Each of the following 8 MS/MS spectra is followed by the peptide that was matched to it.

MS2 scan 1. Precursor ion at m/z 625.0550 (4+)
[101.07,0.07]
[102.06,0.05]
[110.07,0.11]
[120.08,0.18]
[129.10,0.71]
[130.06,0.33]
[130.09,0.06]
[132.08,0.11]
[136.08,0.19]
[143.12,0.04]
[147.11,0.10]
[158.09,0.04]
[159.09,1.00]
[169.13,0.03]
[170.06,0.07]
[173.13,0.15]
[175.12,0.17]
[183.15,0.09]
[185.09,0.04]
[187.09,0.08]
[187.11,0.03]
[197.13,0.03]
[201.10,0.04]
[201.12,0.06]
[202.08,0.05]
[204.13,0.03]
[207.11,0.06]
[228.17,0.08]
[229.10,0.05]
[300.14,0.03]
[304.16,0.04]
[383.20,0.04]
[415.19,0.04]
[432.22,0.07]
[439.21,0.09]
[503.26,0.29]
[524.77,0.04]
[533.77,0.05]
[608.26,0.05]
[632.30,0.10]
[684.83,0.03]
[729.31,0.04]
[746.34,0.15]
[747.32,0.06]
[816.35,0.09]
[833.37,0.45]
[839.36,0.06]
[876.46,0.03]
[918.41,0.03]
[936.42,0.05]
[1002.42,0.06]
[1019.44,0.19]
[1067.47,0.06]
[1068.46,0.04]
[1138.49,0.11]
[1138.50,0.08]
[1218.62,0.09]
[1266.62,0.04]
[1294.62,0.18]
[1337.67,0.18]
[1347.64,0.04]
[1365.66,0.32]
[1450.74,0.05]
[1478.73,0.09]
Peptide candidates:
- KVPSLEHGMSPMAIWSNEAQER [99%]
Intensity explained: 61%
Measured neutral mass: 2496.191 Da
What each peak is:
  101.07 immonium Q
  102.06 immonium E
  110.07 immonium H
  158.09 y1-NH3
  159.09 immonium W
  169.13 int VP-CO
  173.13 int SL-CO
  175.12 y1
  185.09 int PS
  197.13 int VP
  201.10 int PM-CO
  201.12 int SL
  202.08 int SN
  228.17 b2
  229.10 int PM
  300.14 int PMA
  304.16 y2
  415.19 y3-NH3
  432.22 y3
  503.26 y4
  524.77 b10-H2O++
  533.77 b10++
  632.30 y5
  729.31 y6-NH3
  746.34 y6
  816.35 y7-NH3
  833.37 y7
  1002.42 y8-NH3
  1019.44 y8
  1266.62 a12
  1294.62 b12
  1337.67 a13
  1347.64 b13-H2O
  1365.66 b13
  1450.74 a14
  1478.73 b14

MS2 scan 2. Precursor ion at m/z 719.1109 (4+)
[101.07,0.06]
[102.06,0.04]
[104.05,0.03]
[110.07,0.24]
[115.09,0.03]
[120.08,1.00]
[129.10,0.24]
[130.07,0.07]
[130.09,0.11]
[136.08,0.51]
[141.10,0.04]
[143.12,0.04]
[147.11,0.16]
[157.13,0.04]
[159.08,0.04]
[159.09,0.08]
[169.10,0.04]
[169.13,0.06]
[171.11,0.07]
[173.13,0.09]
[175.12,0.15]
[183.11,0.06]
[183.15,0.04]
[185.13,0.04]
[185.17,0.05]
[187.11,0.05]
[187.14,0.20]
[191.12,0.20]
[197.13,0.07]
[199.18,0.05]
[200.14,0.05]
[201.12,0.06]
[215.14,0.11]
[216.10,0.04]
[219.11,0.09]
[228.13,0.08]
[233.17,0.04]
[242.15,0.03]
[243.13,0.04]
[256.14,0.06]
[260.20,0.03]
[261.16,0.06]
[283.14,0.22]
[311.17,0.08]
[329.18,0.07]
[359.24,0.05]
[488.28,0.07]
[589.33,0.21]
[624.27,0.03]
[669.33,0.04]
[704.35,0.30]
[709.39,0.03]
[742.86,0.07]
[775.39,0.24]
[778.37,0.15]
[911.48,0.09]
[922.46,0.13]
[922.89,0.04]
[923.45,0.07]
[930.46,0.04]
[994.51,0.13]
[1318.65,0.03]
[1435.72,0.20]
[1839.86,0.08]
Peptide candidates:
- AFM[+15.9949]NAGKPVAAIC[+57.0215]HAPWIFADTEIAR [90%]
Intensity explained: 54%
Measured neutral mass: 2872.414 Da
What each peak is:
  102.06 immonium E
  104.05 immonium M
  110.07 immonium H
  120.08 immonium F
  141.10 int AP-CO
  143.12 int VA-CO
  157.13 int AI-CO
  159.09 immonium W
  169.10 int AP
  169.13 int PV-CO
  171.11 int VA
  175.12 y1
  185.13 int AI
  191.12 a2
  197.13 int PV
  215.14 int EI-CO
  219.11 b2
  233.17 int IF-CO
  242.15 int VAA
  243.13 int EI
  261.16 int IF
  359.24 y3
  488.28 y4
  589.33 y5
  704.35 y6
  742.86 b14++
  775.39 y7
  778.37 b15++
  922.46 y8

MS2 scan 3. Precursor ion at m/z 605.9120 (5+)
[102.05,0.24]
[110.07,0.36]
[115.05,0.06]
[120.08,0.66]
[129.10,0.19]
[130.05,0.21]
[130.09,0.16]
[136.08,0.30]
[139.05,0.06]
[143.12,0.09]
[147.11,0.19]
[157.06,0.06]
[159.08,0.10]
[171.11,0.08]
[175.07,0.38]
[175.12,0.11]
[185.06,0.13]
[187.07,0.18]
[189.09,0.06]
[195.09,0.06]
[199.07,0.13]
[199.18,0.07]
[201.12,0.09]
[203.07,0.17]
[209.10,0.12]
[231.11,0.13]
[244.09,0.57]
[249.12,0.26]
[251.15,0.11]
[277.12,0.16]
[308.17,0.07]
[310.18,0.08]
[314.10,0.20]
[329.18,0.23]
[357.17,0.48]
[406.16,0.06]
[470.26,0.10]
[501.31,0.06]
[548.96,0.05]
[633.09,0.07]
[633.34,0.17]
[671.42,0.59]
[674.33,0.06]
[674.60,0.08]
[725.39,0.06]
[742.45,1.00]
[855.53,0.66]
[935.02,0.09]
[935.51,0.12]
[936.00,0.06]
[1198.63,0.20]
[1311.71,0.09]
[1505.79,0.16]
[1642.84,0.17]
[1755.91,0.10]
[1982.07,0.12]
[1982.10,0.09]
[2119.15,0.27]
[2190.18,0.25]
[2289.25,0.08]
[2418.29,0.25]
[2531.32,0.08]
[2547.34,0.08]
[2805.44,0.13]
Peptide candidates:
- DSEFEEVAHLLIHGHLPNRHELAAYK [99%]
Intensity explained: 44%
Measured neutral mass: 3024.524 Da
What each peak is:
  102.05 immonium E
  110.07 immonium H
  120.08 immonium F
  129.10 y1-H2O
  130.09 y1-NH3
  136.08 immonium Y
  147.11 y1
  175.07 a2
  185.06 b2-H2O
  203.07 b2
  308.17 int VAH
  310.18 y2
  314.10 b3-H2O
  406.16 int EFE
  935.02 y16++
  935.51 y16++ M+1
  1198.63 y10
  1311.71 y11
  1505.79 y13
  1642.84 y14
  1755.91 y15
  1982.10 y17
  2119.15 y18
  2190.18 y19
  2289.25 y20
  2418.29 y21
  2547.34 y22
  2805.44 y24-H2O

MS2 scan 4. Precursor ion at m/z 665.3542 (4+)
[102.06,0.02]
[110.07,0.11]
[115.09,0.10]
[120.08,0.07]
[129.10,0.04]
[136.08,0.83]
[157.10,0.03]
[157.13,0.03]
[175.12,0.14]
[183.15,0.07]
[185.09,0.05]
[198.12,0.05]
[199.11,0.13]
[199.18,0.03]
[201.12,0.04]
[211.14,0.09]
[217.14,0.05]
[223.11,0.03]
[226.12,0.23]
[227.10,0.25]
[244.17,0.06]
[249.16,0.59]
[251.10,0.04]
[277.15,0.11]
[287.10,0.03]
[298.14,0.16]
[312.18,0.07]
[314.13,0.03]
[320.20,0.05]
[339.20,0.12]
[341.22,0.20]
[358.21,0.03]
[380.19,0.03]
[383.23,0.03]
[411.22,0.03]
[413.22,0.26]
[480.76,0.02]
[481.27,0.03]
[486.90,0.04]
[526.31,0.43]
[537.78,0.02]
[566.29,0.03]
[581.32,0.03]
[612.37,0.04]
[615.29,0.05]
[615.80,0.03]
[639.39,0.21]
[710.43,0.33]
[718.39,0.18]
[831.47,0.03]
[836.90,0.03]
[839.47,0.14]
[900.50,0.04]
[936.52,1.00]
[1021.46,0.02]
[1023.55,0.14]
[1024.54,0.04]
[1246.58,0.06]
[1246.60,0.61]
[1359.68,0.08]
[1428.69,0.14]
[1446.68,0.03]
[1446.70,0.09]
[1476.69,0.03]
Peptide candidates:
- YLPQLLEHIENGDLSPEAIITHR [90%]
Intensity explained: 73%
Measured neutral mass: 2657.388 Da
What each peak is:
  102.06 immonium E
  110.07 immonium H
  136.08 immonium Y
  157.10 int SP-CO
  175.12 y1
  183.15 int LP-CO
  185.09 int SP
  198.12 int PQ-CO
  199.11 int PE-CO
  201.12 int LS
  211.14 int LP
  226.12 int PQ
  227.10 int PE
  249.16 a2
  277.15 b2
  287.10 int NGD
  298.14 int PEA
  312.18 y2
  314.13 int SPE
  320.20 y5++
  339.20 int LPQ
  380.19 int LEH
  411.22 int PEAI
  413.22 y3
  526.31 y4
  581.32 int PQLLE
  639.39 y5
  710.43 y6
  718.39 int PQLLEH
  839.47 y7
  936.52 y8
  1023.55 y9

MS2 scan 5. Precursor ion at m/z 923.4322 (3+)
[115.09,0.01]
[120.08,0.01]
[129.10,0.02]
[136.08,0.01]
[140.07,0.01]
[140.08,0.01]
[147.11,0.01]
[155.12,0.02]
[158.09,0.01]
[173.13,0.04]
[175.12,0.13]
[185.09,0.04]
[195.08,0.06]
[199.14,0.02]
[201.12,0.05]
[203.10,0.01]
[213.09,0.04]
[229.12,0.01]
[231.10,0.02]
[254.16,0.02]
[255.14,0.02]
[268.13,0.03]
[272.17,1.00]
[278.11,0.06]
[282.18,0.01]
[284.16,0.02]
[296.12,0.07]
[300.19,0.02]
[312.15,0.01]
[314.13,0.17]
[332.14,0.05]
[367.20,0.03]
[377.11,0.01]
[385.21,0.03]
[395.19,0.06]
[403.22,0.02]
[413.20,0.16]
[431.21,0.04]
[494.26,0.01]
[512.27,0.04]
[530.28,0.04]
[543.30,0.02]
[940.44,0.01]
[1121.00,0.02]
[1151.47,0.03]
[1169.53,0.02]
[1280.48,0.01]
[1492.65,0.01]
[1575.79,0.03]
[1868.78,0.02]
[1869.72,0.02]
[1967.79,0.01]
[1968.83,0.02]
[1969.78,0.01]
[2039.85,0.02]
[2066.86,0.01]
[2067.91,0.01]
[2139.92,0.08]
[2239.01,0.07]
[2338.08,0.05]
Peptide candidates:
- ETTVVVTC[+57.0215]DVIEPSTMQGYDRDPR [90%]
Intensity explained: 75%
Measured neutral mass: 2767.275 Da
What each peak is:
  136.08 immonium Y
  158.09 y1-NH3
  173.13 int TV-CO
  175.12 y1
  185.09 int PS
  199.14 int VV
  201.12 int TV
  203.10 a2
  213.09 b2-H2O
  231.10 b2
  254.16 y2-H2O
  255.14 y2-NH3
  272.17 y2
  282.18 int TVV-H2O
  300.19 int TVV
  314.13 b3-H2O
  332.14 b3
  377.11 int TC[+57.0215]D
  403.22 a4
  413.20 b4-H2O
  431.21 b4
  512.27 b5-H2O
  530.28 b5
  543.30 y4
  2139.92 y18
  2239.01 y19
  2338.08 y20

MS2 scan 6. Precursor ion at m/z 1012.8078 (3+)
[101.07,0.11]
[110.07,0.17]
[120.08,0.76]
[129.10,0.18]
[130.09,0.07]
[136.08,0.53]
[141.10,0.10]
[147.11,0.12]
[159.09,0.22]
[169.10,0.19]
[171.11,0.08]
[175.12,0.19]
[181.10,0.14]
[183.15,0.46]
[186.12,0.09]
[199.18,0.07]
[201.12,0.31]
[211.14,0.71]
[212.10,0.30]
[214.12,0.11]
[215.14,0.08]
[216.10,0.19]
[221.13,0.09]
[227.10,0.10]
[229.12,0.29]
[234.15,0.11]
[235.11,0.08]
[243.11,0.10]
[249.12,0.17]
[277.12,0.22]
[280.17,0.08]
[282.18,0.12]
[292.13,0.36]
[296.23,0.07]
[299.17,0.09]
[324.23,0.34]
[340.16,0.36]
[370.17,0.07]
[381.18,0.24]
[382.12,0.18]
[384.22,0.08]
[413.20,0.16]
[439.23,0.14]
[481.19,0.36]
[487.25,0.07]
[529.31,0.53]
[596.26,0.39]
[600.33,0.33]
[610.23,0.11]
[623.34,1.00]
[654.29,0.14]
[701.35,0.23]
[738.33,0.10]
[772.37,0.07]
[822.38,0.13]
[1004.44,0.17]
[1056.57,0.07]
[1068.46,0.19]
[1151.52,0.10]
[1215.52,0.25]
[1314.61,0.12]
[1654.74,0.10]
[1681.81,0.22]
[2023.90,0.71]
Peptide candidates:
- YQSQFPAIATFEPNQVFGSWDEIM[+15.9949]SK [90%]
Intensity explained: 30%
Measured neutral mass: 3035.402 Da
What each peak is:
  101.07 immonium Q
  120.08 immonium F
  129.10 y1-H2O
  130.09 y1-NH3
  136.08 immonium Y
  147.11 y1
  159.09 immonium W
  234.15 y2
  282.18 int PAI
  292.13 b2
  340.16 int PNQ
  381.18 y3
  439.23 int PNQV
  654.29 b5
  738.33 y6
  822.38 b7
  1068.46 y9
  1215.52 y10
  1314.61 y11

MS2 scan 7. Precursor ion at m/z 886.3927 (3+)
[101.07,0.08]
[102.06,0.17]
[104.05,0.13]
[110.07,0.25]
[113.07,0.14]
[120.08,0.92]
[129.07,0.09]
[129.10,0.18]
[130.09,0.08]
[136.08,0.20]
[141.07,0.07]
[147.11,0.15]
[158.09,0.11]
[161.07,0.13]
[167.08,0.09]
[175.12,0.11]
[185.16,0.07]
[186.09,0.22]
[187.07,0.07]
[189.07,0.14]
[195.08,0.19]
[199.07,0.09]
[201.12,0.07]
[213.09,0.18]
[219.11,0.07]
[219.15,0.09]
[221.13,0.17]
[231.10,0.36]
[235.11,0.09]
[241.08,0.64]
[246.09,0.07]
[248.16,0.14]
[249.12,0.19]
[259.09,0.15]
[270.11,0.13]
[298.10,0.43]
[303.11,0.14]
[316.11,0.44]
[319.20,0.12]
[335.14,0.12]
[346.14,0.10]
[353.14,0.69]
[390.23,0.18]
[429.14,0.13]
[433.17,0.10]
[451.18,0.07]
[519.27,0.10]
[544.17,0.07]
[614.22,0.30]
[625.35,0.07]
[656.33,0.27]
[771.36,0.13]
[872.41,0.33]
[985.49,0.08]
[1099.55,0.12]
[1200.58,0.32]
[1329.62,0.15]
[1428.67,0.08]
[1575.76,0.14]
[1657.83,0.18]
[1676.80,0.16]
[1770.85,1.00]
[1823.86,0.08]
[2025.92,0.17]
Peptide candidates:
- EEGMNASDFTFVETNLTDHEAATK [99%]
Intensity explained: 67%
Measured neutral mass: 2656.156 Da
What each peak is:
  102.06 a1
  104.05 immonium M
  110.07 immonium H
  120.08 immonium F
  129.10 y1-H2O
  130.09 y1-NH3
  147.11 y1
  158.09 int NA-CO
  161.07 int GM-CO
  186.09 int NA
  187.07 int EG
  189.07 int GM
  221.13 int FT-CO
  231.10 a2
  241.08 b2-H2O
  246.09 int MN
  248.16 y2
  249.12 int FT
  259.09 b2
  298.10 b3-H2O
  303.11 int GMN
  316.11 b3
  319.20 y3
  390.23 y4
  429.14 b4-H2O
  451.18 int SDFT
  519.27 y5
  544.17 b5-NH3
  614.22 b6-H2O
  656.33 y6
  771.36 y7
  872.41 y8
  985.49 y9
  1099.55 y10
  1200.58 y11
  1329.62 y12
  1428.67 y13
  1575.76 y14
  1676.80 y15
  1823.86 y16
  2025.92 y18

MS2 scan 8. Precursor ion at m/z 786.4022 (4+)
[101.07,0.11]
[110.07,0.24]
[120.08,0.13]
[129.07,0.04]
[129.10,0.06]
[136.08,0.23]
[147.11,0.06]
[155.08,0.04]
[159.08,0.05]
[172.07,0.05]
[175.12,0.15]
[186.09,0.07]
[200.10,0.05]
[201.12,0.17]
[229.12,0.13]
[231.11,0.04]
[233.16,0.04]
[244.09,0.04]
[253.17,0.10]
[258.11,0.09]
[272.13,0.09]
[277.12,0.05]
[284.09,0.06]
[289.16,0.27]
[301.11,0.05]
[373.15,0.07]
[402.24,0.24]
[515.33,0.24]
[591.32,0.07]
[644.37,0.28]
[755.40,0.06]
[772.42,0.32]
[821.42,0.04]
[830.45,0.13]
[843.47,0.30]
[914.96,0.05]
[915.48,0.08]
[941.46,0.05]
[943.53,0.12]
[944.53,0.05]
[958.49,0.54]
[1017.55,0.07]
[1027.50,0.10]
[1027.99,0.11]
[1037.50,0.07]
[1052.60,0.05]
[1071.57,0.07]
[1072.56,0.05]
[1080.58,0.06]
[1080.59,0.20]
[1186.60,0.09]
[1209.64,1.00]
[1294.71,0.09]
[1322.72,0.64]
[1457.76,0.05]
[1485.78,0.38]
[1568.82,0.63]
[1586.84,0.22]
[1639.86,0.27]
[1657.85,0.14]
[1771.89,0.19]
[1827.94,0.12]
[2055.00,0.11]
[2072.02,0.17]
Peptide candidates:
- IRPSVYNLHEIYTANGQDIDAQELINR [99%]
Intensity explained: 86%
Measured neutral mass: 3141.580 Da
What each peak is:
  101.07 immonium Q
  110.07 immonium H
  136.08 immonium Y
  172.07 int NG
  175.12 y1
  186.09 int AN
  200.10 int AQ
  201.12 int DI-CO
  229.12 int DI
  244.09 int QD
  253.17 b2-NH3
  258.11 int QE
  272.13 y2-NH3
  289.16 y2
  301.11 int GQD
  402.24 y3
  515.33 y4
  644.37 y5
  755.40 y6-NH3
  772.42 y6
  830.45 b7
  843.47 y7
  914.96 b16++
  941.46 y8-NH3
  943.53 b8
  958.49 y8
  1027.50 b18-H2O++
  1027.99 b18-NH3++
  1052.60 a9
  1071.57 y9
  1080.59 b9
  1186.60 y10
  1209.64 b10
  1322.72 b11
  1485.78 b12
  1568.82 b13-H2O
  1586.84 b13
  1639.86 b14-H2O
  1657.85 b14
  1771.89 b15
  2055.00 b18-NH3
  2072.02 b18

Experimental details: The enzyme used for digestion was trypsin. Recorded on Q Exactive. The software merged each recognised isotope cluster into one peak at charge 1.